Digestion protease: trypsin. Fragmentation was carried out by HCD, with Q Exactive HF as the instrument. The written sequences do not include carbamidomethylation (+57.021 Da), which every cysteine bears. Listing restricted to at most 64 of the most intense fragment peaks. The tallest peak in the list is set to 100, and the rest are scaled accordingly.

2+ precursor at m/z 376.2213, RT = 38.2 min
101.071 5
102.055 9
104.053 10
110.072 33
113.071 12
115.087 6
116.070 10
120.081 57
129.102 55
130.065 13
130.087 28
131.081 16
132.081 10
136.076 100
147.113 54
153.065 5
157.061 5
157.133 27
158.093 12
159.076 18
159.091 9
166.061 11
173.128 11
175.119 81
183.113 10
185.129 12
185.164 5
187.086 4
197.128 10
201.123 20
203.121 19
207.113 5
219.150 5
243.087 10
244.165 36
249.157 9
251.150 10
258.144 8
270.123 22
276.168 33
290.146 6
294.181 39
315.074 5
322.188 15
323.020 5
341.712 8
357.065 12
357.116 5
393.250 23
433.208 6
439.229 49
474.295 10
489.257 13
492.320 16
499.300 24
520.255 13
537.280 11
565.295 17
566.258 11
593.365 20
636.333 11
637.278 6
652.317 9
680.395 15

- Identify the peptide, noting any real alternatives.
  ASTVVFK
Estimated confidence: very high, 99%

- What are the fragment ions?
  y1 147.113 | y2 294.181 | y3 393.250 | y4 492.320 | y5 593.365 | y6 680.395 | b2 159.076 | y1-18 129.102 | y1-17 130.087 | y2-18 276.168 | a2 131.081 | Imm-F 120.081

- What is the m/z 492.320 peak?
  Ion: y4. m/z: 492.320. Corresponds to the last 4 residues (VVFK), charge 1+.